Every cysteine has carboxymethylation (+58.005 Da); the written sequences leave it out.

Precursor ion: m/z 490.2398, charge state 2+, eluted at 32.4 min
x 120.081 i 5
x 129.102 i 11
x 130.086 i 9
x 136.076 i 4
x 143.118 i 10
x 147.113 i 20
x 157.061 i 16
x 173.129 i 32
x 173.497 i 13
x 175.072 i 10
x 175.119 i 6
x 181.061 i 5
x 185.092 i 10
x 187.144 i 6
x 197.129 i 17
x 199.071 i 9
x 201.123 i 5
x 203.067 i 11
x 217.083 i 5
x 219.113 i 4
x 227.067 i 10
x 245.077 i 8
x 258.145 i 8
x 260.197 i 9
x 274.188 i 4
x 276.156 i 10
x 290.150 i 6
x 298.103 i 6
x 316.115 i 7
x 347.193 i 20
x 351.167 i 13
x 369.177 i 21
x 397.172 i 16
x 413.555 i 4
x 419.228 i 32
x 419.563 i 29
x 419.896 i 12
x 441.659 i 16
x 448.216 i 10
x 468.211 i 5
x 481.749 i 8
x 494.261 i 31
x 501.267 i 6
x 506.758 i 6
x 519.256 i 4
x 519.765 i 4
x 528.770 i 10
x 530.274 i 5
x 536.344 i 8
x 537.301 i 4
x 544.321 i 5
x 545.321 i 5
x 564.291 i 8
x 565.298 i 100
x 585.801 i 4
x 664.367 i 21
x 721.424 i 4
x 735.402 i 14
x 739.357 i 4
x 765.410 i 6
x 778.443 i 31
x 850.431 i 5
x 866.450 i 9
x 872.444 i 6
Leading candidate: EDAVAFAEK, confident
Mods: none
Elemental formula: C43H66N10O16
Calculated monoisotopic mass: 978.4658 Da
Cleavages seen: 8 of 8
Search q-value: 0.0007
Measured neutral mass: 978.465 Da
Annotation: F immonium (120.081), y1-H2O (129.102), y1-NH3 (130.086), y1 (147.113), a2 (217.083), b2-H2O (227.067), b2 (245.077), y2-H2O (258.145), y2 (276.156), AFA internal (290.150), b3-H2O (298.103), b3 (316.115), y3 (347.193), b4-H2O (397.172), b5-H2O (468.211), y4 (494.261), y5 (565.298), y6 (664.367), y7 (735.402), y8 (850.431)

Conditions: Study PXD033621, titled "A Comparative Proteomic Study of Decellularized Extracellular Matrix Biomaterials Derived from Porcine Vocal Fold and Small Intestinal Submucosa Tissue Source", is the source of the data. Organism: Sus scrofa. Proteins were cut into peptides with trypsin. Spectra from Orbitrap Fusion.